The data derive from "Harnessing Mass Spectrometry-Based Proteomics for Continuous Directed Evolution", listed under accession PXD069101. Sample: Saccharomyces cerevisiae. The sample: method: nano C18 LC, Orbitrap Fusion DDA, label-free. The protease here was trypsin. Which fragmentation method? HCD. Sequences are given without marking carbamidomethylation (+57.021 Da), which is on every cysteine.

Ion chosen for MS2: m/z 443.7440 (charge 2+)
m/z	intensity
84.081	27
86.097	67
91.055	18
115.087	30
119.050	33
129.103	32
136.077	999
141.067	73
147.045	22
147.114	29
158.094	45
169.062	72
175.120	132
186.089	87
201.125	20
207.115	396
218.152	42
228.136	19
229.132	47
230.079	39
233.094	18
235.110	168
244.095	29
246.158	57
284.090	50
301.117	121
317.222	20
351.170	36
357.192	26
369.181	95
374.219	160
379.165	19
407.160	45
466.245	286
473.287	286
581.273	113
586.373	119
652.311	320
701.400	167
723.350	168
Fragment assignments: 175.120 -> y1, 246.158 -> y2, 374.219 -> y3, 473.287 -> y4, 586.373 -> y5, 701.400 -> y6, 186.089 -> b2, 301.117 -> b3, 229.132 -> y2-NH3, 357.192 -> y3-NH3, 169.062 -> b2-NH3, 284.090 -> b3-NH3, 158.094 -> a2, 86.097 -> Imm-L/I
Candidates:
1. ANDLVQAR	0.99
Mods: none
Calculated monoisotopic mass: 885.4668 Da
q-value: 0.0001
Source protein: Small ribosomal subunit protein uS11B (RPS14B, P39516)
Protein positions: 2-9
Species: Saccharomyces cerevisiae
Order taken from the database: A1-N2